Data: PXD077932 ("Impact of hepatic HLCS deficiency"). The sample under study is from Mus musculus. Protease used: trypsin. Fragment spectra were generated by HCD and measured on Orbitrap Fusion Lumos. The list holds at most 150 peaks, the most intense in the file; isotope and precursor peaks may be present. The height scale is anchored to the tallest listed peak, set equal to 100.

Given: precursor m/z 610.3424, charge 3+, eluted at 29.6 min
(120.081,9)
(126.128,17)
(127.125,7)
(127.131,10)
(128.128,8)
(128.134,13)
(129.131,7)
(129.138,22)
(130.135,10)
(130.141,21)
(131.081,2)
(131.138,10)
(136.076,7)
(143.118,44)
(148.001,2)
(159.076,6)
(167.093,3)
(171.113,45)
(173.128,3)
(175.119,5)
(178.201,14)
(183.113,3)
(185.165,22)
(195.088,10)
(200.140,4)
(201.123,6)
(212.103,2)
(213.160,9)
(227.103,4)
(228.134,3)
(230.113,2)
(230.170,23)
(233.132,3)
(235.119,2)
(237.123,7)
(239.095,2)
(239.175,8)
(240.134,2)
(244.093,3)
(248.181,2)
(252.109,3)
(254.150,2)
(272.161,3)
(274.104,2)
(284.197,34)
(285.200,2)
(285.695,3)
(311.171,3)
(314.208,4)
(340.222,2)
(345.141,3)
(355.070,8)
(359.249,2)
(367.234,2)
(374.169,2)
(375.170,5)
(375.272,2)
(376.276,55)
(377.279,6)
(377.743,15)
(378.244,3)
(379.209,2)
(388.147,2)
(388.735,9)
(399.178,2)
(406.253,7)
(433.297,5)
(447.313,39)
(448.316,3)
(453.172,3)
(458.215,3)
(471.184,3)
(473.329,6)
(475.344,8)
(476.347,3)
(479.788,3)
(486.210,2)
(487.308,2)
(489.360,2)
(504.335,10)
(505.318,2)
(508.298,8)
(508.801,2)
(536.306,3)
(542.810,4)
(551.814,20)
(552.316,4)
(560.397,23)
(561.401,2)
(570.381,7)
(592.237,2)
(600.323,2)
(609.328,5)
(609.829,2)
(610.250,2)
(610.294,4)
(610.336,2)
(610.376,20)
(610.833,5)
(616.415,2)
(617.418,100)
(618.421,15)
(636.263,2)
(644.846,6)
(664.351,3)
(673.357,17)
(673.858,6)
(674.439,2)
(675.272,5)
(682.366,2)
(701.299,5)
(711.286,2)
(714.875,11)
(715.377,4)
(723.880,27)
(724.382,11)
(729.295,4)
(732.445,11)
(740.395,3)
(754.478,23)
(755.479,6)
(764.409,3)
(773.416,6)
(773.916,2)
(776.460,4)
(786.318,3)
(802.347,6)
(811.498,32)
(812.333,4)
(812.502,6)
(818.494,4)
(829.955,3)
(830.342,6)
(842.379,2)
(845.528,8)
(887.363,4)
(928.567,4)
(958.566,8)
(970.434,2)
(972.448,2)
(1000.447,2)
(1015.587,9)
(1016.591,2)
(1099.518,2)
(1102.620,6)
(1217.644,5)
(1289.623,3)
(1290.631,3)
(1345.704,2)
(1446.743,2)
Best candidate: AVLVTGADSGFGHGLAK(tmt) (near certain)
Elemental formula: C79[13C]4H134N21[15N]O24
Theoretical neutral mass: 1828.0046 Da
Error: +0.4 ppm
Share of listed intensity explained: 74%
Bond coverage: 15 of 16
Organism: Mus musculus
Measured neutral mass: 1828.005 Da
Fragment ions: immonium F at 120.081, tag reporter at 126.128, tag reporter at 127.125, tag reporter at 127.131, tag reporter at 128.128, tag reporter at 128.134, tag reporter at 129.131, tag reporter at 129.138, tag reporter at 130.135, tag reporter at 130.141, TG-CO internal at 131.081, tag reporter at 131.138, a2 at 143.118, TG internal at 159.076, GH-CO internal at 167.093, b2 at 171.113, VT-CO internal at 173.128, VT-H2O internal at 183.113, VL-CO internal at 185.165, GH internal at 195.088, VT internal at 201.123, TGA-H2O internal at 212.103, VL internal at 213.160, TGA internal at 230.113, cleaved tag at 230.170, GAD internal at 244.093, GHG internal at 252.109, ADS internal at 274.104, b3 at 284.197, b3 iso1 at 285.200, LVT internal at 314.208, TGAD internal at 345.141, y1-NH3 at 359.249, y1 at 376.276, y1 iso1 at 377.279, y5 2+ at 377.743, y5 2+ iso1 at 378.244, HGLA internal at 379.209, GFGH internal at 399.178, y6 2+ at 406.253, y2 at 447.313, y2 iso1 at 448.316, y7 2+ at 479.788, y8 2+ at 508.298, y8 2+ iso1 at 508.801, y9-H2O 2+ at 542.810, y9 2+ at 551.814, y9 2+ iso1 at 552.316, y3 at 560.397, y3 iso1 at 561.401, y10-H2O 2+ at 600.323, y4 at 617.418, y4 iso1 at 618.421, y11 2+ at 644.846, y12-H2O 2+ at 664.351, y12 2+ at 673.357, y12 2+ iso1 at 673.858, y13-H2O 2+ at 714.875, y13-H2O 2+ iso1 at 715.377, y13 2+ at 723.880, y13 2+ iso1 at 724.382, y5 at 754.478, y5 iso1 at 755.479, y14-H2O 2+ at 764.409, y14 2+ at 773.416, y14 2+ iso1 at 773.916, y6 at 811.498, y6 iso1 at 812.502, y15 2+ at 829.955, y7 at 958.566, y8 at 1015.587, y8 iso1 at 1016.591, y9 at 1102.620, y10 at 1217.644, y12 at 1345.704, y13 at 1446.743